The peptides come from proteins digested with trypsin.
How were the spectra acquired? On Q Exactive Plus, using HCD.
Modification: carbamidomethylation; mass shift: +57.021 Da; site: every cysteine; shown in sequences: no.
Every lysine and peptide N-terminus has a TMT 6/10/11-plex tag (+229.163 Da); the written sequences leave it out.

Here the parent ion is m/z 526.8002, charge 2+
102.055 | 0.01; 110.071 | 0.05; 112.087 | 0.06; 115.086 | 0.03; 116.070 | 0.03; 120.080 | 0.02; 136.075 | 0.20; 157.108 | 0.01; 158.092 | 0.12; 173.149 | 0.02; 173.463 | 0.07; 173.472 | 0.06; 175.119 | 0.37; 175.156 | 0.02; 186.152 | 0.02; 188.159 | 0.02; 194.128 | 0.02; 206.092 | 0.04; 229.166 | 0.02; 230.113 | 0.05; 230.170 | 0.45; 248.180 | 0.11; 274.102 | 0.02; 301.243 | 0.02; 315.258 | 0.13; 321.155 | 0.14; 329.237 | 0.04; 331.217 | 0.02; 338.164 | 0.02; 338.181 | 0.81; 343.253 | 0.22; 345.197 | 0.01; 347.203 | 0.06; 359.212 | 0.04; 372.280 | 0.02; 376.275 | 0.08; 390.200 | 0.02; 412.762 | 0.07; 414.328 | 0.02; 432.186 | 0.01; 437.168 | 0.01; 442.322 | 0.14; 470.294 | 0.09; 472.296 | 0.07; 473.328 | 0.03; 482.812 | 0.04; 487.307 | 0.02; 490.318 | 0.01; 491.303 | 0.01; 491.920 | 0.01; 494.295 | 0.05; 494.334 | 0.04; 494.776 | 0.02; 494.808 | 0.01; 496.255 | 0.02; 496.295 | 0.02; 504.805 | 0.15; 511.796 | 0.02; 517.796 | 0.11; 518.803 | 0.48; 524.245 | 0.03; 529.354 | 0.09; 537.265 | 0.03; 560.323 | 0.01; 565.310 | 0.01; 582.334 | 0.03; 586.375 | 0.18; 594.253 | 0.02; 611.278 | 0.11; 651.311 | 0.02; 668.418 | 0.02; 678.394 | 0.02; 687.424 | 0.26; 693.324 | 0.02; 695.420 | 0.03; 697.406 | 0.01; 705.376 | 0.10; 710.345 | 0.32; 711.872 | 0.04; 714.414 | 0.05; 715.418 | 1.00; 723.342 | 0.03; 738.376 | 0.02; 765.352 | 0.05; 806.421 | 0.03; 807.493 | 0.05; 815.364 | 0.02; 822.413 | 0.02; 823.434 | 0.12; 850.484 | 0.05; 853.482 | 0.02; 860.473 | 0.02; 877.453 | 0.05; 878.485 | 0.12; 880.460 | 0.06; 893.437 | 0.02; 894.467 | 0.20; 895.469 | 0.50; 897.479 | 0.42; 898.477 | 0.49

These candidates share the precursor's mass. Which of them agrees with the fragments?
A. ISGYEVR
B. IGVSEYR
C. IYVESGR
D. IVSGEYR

Answer: D

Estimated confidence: 99%
Annotation: y1 = 175.119, y2 = 338.181, y4 = 524.245, y5 = 611.278, y6 = 710.345, b1 = 343.253, b2 = 442.322, b3 = 529.354, b4 = 586.375, b5 = 715.418, b6 = 878.485, y1-H2O = 157.108, y1-NH3 = 158.092, y2-NH3 = 321.155, y5-NH3 = 594.253, y6-NH3 = 693.324, b5-H2O = 697.406, b6-H2O = 860.473, a1 = 315.258, a2 = 414.328, a5 = 687.424, a6 = 850.484, prec-H2O++ = 517.796, SGE internal = 274.102, SGEY internal = 437.168, imm E = 102.055, imm R-NH3 = 112.087, imm Y = 136.075, cleaved tag = 230.170